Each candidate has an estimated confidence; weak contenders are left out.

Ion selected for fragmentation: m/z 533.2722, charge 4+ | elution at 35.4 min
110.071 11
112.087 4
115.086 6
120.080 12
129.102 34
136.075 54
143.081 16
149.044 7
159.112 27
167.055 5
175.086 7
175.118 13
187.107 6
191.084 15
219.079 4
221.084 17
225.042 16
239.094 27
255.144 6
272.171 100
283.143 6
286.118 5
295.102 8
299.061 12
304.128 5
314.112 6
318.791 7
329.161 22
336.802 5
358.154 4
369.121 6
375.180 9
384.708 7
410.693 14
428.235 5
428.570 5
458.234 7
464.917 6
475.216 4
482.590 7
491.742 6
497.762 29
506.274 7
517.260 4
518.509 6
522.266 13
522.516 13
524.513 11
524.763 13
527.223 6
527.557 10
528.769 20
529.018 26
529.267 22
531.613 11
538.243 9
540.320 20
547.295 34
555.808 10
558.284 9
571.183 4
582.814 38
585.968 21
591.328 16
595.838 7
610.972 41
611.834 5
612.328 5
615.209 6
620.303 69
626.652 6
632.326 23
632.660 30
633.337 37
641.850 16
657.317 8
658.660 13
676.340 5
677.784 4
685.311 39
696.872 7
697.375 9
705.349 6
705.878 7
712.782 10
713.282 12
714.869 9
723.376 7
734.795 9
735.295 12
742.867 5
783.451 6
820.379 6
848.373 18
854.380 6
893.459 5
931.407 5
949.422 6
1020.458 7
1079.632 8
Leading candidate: SMRYFFTSVSRPGRGEPR
Probability: 0.99
Alternatives: nothing close
Mods: none | Elemental formula: C93H144N30O26S | Matched intensity: 42% | Backbone bonds with an ion: 10 of 17 | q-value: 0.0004 | Protein: HLA class I histocompatibility antigen, A alpha chain (HLA-A, P04439) | Order not shown by the fragments: S1-M2, F6-S8, S10-R11, P12-R14, G15-E16
Peak annotations:
mz,ion
175.118,y1 +R
272.171,y2 +P
458.234,y4 +GE
384.708,y7(2+) +PGR
506.274,y9(2+) +SR
555.808,y10(2+) +V
723.376,y13(2+) +FTS
482.590,y13(3+)
531.613,y14(3+) +F
585.968,y15(3+) +Y
219.079,b2 +SM
375.180,b3 +R
538.243,b4 +Y
685.311,b5 +F
1020.458,b8 +FTS
558.284,b14(3+)
620.303,b16(3+) +GE
255.144,y2-NH3
497.762,y9-NH3(2+)
547.295,y10-NH3(2+)
714.869,y13-NH3(2+)
358.154,b3-NH3
191.084,a2
657.317,a5
528.769,prec-H2O(4+)
529.018,prec-NH3(4+)
112.087,R-NH3 immonium
120.080,F immonium
136.075,Y immonium
529.267,prec-NH3(4+) iso1

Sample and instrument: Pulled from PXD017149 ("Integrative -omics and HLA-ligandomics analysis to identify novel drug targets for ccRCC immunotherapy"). This sample is of Homo sapiens origin. Experimental condition: material: tumor tissue; clinical group: clear cell renal cell carcinoma; extract: HLA class II peptides (Tü39 and L243 immunoprecipitation). Digestion: none; peptides measured without protease treatment. The fragmentation method was HCD, and the measurements were made on LTQ Orbitrap.